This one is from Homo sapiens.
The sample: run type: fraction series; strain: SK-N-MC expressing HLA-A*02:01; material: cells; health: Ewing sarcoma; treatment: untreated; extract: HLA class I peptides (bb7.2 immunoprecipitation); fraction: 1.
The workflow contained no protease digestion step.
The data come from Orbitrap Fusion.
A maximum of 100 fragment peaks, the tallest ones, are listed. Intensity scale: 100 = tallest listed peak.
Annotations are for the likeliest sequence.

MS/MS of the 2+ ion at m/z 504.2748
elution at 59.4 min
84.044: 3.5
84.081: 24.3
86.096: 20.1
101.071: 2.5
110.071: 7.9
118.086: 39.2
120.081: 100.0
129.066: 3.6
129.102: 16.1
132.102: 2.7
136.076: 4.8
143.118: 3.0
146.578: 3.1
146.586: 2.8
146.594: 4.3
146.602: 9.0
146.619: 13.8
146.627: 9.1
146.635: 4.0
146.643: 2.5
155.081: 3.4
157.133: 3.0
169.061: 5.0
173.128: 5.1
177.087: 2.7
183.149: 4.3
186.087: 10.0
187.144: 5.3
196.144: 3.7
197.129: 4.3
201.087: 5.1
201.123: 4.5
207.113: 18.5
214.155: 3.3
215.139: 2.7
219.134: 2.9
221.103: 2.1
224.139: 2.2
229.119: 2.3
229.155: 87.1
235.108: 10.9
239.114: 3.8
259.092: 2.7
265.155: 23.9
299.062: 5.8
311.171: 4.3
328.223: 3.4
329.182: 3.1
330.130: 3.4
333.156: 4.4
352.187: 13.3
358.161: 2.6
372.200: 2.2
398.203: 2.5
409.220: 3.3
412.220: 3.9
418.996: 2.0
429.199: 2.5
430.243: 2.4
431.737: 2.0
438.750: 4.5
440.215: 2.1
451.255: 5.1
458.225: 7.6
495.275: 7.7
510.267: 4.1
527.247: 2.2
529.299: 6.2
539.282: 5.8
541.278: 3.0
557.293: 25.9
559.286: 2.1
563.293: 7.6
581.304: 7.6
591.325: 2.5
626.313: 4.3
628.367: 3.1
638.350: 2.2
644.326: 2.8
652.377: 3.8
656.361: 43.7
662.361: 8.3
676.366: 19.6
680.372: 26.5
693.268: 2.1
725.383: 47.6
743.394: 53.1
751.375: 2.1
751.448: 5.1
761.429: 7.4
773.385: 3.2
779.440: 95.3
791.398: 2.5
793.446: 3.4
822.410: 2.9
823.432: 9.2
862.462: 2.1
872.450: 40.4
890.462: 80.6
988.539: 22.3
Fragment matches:
Imm-F: 120.081
b8+: 890.462
b7+: 743.394
b7-H2O+: 725.383
b6+: 656.361
b8-H2O+: 872.450
y1+: 118.086
b5+: 557.293
Imm-K-NH3: 84.081
y2+: 265.155
int. SF-CO: 207.113
y3+: 352.187
int. SF: 235.108
b4+: 458.225
a5+: 529.299
b5-H2O+: 539.282
int. AE: 201.087
y4+: 451.255
int. EV-CO: 201.123
b3-H2O+: 311.171
Imm-E-H2O: 84.044
int. AEE: 330.130
a6+: 628.367
b3+: 329.182
int. EE: 259.092
int. EEV: 358.161
int. AEEV: 429.199
int. EV: 229.119
b6-H2O+: 638.350
b7++: 372.200
b4-H2O+: 440.215
a8+: 862.462
b4-NH3++: 221.103
Possible sequences: {"KAEEVVSFV": 0.99}
Formula: C46H74N10O15 | Backbone bonds with an ion: 6 of 8 | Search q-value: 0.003 | Source protein: FUN14 domain-containing protein 2 (FUNDC2, Q9BWH2) | Neutral mass: 1006.535 Da | Stretches of unproven order: K1-E3